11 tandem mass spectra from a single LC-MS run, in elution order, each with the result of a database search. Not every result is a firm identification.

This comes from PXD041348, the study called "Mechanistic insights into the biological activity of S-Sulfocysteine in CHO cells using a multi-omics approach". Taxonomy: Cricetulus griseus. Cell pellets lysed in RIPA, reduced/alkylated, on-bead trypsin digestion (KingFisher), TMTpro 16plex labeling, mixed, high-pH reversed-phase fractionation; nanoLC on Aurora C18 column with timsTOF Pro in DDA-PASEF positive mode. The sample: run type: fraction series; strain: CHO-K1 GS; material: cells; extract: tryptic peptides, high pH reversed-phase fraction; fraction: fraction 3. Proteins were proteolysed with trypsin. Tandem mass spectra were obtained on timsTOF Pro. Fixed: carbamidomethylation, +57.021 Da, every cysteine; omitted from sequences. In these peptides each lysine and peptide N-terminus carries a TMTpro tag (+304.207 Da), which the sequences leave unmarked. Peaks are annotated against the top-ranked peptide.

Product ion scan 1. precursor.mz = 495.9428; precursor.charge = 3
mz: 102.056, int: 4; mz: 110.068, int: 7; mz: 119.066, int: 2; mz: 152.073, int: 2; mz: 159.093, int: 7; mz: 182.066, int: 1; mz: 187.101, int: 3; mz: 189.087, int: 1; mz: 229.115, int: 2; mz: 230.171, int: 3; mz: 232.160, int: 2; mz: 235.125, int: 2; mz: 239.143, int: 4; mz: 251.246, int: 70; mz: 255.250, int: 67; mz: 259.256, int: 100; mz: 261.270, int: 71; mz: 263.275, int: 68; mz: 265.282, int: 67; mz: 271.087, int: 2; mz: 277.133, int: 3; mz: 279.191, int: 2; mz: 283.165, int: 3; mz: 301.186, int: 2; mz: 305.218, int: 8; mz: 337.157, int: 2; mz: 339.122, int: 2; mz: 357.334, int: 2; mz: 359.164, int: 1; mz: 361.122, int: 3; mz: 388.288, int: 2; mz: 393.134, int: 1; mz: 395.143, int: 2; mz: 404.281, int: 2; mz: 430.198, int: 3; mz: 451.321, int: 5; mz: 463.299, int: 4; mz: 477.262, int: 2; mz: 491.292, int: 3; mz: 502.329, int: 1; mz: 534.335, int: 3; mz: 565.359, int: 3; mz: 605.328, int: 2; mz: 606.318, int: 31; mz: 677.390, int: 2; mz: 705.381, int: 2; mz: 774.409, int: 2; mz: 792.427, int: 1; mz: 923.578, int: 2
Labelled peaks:
ion	m/z
y1	451.321
y2	565.359
b1	491.292
b2	606.318
b3	705.381
b4	792.427
b4-H2O	774.409
a1	463.299
a3	677.390
immonium E	102.056
immonium W	159.093
Call: WDVSENK, strong
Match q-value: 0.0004

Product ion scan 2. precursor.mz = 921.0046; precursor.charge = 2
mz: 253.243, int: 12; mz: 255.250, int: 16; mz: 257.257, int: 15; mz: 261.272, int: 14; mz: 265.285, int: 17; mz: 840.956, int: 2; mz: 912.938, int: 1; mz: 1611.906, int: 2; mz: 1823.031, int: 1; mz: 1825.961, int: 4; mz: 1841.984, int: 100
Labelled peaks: no ion series assigned
Call: SDLSVMQNNPK, weak

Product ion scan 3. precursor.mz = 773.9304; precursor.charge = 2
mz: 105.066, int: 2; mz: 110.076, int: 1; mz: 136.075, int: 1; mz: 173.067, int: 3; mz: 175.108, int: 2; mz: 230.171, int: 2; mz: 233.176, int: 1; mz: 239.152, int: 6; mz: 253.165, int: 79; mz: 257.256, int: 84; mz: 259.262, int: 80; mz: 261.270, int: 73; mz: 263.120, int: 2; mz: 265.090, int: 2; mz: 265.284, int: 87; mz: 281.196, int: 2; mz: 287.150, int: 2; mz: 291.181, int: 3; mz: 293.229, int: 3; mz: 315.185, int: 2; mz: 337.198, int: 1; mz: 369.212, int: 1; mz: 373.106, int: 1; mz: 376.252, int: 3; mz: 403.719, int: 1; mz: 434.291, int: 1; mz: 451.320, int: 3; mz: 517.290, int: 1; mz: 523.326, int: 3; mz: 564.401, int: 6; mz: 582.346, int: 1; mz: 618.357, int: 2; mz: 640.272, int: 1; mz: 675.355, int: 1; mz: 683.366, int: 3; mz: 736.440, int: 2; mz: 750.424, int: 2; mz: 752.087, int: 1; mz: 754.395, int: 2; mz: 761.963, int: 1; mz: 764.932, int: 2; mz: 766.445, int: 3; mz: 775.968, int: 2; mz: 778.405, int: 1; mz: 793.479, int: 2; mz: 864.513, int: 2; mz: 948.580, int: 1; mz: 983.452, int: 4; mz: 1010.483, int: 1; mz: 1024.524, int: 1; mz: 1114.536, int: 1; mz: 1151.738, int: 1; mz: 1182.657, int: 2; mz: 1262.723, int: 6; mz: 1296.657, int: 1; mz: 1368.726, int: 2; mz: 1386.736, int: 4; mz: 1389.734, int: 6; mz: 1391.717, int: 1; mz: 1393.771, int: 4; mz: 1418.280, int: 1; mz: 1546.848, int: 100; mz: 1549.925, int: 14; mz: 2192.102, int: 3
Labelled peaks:
ion	m/z
y1	451.320
y2	564.401
y4	736.440
y5	793.479
y6	864.513
y7	1024.524
b1	376.252
b2	523.326
b4	754.395
b7	983.452
y1-NH3	434.291
precursor-H2O++	764.932
precursor	1546.848
Call: AFCAGGDIK, strong
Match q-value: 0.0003

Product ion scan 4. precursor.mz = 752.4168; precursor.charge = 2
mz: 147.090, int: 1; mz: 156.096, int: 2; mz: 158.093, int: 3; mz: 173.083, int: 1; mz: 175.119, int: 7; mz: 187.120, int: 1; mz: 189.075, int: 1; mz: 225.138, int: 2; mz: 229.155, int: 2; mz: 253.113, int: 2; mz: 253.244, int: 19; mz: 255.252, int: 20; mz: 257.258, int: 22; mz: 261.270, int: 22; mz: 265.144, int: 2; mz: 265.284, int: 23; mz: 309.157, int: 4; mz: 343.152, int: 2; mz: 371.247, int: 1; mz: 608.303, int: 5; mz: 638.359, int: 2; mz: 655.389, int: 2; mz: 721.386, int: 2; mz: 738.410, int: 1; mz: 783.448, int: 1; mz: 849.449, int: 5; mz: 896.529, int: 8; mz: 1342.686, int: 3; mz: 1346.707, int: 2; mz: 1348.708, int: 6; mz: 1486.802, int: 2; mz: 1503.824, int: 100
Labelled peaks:
ion	m/z
y1	175.119
y6	655.389
y7	783.448
y8	896.529
b3	608.303
b4	721.386
b5	849.449
y1-NH3	158.093
y6-NH3	638.359
precursor	1503.824
Call: GMDLQPGNVLR, strong
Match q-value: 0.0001

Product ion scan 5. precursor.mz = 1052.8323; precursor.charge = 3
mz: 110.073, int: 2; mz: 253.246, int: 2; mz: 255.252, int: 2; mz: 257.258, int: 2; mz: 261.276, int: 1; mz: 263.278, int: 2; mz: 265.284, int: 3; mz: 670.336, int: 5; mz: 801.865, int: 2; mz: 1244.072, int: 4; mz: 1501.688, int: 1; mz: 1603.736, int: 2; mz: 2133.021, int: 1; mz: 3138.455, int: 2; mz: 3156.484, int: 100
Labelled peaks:
ion	m/z
y20	2133.021
y23++	1244.072
b3	670.336
b10	1501.688
b11++	801.865
precursor	3156.484
immonium H	110.073
Call: SYDPPCPGHWTPEVPSSGTTCPGLPR, weak

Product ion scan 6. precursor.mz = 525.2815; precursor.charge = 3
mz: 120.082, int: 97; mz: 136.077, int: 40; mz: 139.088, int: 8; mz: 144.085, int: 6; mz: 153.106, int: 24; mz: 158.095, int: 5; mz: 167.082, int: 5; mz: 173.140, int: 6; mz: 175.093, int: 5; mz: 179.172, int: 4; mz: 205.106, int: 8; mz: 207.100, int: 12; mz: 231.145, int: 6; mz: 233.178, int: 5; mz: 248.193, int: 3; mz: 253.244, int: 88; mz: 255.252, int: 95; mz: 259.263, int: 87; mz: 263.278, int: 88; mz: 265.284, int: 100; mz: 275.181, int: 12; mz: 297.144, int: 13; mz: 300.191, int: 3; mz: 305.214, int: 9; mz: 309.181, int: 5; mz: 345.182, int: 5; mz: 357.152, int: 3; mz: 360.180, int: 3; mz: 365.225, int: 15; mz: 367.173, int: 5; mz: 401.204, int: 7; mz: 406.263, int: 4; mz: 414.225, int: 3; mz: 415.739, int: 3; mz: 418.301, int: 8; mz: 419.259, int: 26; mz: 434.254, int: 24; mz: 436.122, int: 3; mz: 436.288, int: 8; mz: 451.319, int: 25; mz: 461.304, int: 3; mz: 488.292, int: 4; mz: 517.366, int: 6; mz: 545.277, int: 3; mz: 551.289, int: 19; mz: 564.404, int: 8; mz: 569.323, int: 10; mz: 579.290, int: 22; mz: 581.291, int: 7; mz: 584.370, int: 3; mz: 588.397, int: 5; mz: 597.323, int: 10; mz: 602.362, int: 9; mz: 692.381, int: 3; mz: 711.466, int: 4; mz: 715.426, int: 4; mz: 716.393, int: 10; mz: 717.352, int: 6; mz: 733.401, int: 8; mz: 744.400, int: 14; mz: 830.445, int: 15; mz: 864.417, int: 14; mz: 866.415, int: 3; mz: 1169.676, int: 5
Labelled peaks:
ion	m/z
y5	602.362
y6	733.401
y7	830.445
y7++	415.739
b1	434.254
b2	597.323
b3	744.400
y1-NH3	158.095
a1	406.263
a2	569.323
a3	716.393
int VVT	300.191
immonium F	120.082
immonium Y	136.077
intact tag	305.214
Call: EYFPMQVVTR, strong
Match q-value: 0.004

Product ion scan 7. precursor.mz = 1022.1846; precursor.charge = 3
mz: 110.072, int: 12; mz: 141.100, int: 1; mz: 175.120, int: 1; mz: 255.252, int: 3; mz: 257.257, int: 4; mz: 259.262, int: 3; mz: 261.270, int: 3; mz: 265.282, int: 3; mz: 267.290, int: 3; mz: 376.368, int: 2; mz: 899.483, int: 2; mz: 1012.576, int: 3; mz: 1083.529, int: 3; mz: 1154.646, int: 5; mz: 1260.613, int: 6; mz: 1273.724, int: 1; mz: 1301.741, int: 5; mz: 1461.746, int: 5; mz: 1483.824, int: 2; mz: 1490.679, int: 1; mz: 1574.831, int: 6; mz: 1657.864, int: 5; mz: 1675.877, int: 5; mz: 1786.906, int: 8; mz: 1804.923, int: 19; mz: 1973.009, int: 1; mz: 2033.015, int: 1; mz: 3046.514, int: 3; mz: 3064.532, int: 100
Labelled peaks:
ion	m/z
y1	175.120
y13	1260.613
y21++	1083.529
b6	899.483
b7	1012.576
b9	1154.646
b11	1461.746
b12	1574.831
b13	1675.877
b14	1804.923
b16	1973.009
b13-H2O	1657.864
b14-H2O	1786.906
precursor	3064.532
immonium H	110.072
Call: LASGEHIAAFCLTEPASGSDAASIQTR, strong
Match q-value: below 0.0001

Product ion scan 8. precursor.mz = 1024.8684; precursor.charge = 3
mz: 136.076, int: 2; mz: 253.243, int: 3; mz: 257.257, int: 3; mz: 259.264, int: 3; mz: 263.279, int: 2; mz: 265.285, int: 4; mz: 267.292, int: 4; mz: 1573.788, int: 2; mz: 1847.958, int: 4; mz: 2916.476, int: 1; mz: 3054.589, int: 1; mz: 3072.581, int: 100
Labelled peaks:
ion	m/z
y18	1847.958
b13	1573.788
precursor	3072.581
immonium Y	136.076
Call: SSLQYSSPAPGGHGDQTLGDLLLTPTR, weak

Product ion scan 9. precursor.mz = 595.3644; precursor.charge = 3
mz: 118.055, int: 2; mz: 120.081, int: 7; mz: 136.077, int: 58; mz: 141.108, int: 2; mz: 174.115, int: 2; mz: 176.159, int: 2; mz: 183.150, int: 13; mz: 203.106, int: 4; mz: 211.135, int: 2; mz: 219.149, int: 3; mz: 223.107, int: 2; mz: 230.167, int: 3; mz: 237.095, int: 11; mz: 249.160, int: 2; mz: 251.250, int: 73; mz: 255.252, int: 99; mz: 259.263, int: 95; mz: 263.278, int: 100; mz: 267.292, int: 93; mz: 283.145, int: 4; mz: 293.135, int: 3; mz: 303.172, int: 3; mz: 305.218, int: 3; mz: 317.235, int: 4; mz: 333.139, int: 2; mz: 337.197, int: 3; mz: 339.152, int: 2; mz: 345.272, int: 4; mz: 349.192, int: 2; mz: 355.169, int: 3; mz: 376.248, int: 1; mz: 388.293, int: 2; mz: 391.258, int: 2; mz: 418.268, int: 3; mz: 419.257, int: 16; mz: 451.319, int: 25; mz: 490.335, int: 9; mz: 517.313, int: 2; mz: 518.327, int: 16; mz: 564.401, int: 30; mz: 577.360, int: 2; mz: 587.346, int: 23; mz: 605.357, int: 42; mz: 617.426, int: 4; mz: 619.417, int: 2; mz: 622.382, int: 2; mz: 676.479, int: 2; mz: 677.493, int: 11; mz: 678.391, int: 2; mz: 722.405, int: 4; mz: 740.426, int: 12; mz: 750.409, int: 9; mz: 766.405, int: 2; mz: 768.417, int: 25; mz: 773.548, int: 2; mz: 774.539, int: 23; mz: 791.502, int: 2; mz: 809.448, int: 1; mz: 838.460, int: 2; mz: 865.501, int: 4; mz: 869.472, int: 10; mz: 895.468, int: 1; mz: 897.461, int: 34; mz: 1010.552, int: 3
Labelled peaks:
ion	m/z
y1	451.319
y2	564.401
y3	677.493
y4	774.539
b1	419.257
b2	518.327
b3	605.357
b4	768.417
b5	897.461
b6	1010.552
b3-H2O	587.346
b4-H2O	750.409
a1	391.258
a2	490.335
a3	577.360
a4	740.426
a5	869.472
immonium Y	136.077
Call: NVSYEIPLLK, very strong
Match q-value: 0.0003

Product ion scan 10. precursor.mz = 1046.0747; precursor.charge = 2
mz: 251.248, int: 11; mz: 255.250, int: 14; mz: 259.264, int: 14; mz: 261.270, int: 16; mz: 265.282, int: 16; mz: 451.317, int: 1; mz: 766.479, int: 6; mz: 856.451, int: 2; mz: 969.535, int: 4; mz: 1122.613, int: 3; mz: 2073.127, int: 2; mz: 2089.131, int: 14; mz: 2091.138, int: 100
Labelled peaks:
ion	m/z
y1	451.317
y4	766.479
y8	1122.613
b4	856.451
b5	969.535
precursor	2091.138
Call: FFQELPGSDPAFK, strong
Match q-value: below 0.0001

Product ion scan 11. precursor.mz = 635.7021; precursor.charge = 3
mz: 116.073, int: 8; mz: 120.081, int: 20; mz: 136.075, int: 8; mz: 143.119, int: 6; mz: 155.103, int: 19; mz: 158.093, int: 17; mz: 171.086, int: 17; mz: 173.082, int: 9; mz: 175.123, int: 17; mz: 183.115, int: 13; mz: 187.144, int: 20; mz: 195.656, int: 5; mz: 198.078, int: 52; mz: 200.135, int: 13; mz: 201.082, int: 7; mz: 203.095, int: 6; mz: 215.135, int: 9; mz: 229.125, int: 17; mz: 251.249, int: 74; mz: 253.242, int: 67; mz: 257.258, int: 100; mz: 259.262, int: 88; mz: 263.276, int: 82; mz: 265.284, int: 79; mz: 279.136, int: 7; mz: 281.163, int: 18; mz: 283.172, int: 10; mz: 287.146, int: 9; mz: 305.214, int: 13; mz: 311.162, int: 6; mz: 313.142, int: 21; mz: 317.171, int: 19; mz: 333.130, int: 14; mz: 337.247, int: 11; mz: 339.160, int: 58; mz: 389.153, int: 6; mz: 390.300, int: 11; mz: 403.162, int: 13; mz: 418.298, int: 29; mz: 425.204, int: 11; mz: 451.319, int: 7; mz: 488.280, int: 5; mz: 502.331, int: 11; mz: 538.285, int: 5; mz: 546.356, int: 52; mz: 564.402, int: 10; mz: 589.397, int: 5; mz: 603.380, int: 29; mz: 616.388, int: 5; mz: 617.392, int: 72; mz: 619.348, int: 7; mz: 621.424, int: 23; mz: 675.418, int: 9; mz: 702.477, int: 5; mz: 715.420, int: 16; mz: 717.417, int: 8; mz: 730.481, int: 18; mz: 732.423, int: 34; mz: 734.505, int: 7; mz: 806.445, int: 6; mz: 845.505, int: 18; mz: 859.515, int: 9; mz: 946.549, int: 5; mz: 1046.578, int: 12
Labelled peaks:
ion	m/z
y4	502.331
y5	603.380
y6	732.423
y7	845.505
y9	1046.578
b1	418.298
b2	546.356
b3	617.392
b4	730.481
b5	859.515
b6	946.549
y1-NH3	158.093
a1	390.300
a3	589.397
a4	702.477
intact tag	305.214
Call: IQALESNLETLLTR, very strong
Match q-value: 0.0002